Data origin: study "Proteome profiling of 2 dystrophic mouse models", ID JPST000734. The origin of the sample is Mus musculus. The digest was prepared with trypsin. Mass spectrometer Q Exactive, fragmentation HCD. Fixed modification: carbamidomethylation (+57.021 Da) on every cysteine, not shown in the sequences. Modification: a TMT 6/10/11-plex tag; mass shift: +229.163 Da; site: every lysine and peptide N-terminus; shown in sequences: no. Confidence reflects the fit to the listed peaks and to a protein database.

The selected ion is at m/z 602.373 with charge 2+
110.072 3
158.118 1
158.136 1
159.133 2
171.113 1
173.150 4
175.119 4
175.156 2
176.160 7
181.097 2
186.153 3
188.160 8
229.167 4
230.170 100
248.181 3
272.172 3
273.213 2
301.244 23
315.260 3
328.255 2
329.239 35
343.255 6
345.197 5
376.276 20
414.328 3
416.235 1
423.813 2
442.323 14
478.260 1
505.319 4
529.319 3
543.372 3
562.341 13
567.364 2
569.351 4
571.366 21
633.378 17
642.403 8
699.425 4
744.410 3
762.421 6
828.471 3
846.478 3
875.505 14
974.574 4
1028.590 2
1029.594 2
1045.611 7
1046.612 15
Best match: VLEAGEK, probability 0.99
Formula: C48[13C]8H96N10[15N]2O16 | Matched intensity: 72% | Cleavages seen: 6 of 6 | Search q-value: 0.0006 | Protein match: Actin-binding LIM protein 2 (Ablim2, Q8BL65) | Taxon: Mus musculus | Precursor neutral mass: 1202.731 Da
Assigned peaks: intact tag 230.17; b1 329.24; a1 301.24; b3 571.37; y1 376.28; y4 633.38; y6 875.51; b2 442.32; y3 562.34; b4 642.40; y5 762.42; b5 699.43; y2 505.32; b6 828.47; a3 543.37; y5-H2O 744.41; a2 414.33